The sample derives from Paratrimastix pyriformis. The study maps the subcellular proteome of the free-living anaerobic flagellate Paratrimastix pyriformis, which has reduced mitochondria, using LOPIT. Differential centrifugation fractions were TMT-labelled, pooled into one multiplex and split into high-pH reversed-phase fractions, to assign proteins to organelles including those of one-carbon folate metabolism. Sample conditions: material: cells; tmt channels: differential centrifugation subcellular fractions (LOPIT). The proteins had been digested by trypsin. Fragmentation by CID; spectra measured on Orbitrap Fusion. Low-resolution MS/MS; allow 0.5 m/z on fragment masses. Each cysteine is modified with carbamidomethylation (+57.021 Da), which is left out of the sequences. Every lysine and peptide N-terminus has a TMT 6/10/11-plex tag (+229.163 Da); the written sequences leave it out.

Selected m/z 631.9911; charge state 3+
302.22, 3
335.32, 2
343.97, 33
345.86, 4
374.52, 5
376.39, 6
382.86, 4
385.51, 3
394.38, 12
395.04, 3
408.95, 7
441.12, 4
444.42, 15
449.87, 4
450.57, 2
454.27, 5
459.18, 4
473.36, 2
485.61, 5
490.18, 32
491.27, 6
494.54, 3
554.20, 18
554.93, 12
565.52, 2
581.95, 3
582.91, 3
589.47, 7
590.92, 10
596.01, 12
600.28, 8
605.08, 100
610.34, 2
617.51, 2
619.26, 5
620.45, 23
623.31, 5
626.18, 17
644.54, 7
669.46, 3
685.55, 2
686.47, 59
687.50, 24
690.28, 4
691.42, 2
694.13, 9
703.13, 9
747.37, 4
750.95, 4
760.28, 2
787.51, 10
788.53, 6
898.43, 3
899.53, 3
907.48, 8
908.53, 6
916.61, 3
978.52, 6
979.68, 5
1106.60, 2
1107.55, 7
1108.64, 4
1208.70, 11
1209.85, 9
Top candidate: SAACAGCAETPVNK (prob. 99%)
Modified residues: only the fixed ones | Theoretical neutral mass: 1892.9490 Da | Intensity explained: 71% | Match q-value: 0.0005 | Observed mass: 1892.951 Da | Peptide ends: one end was not made by the enzyme | Stretches of unproven order: S1-G6
Ions assigned: 376.39 -> y1; 589.47 -> y3; 686.47 -> y4; 343.97 -> y4^2; 787.51 -> y5; 394.38 -> y5^2; 916.61 -> y6; 494.54 -> y7^2; 747.37 -> b6; 907.48 -> b7; 454.27 -> b7^2; 978.52 -> b8; 1107.55 -> b9; 554.20 -> b9^2; 1208.70 -> b10; 605.08 -> b10^2; 703.13 -> b12^2; 669.46 -> y4-NH3; 899.53 -> y6-NH3; 596.01 -> b10-H2O^2; 694.13 -> b12-H2O^2; 750.95 -> b13-H2O^2; 490.18 -> b8^2 or y2; 626.18 -> prec-H2O^3; 687.50 -> y4+i; 788.53 -> y5+i; 908.53 -> b7+i; 1108.64 -> b9+i; 1209.85 -> b10+i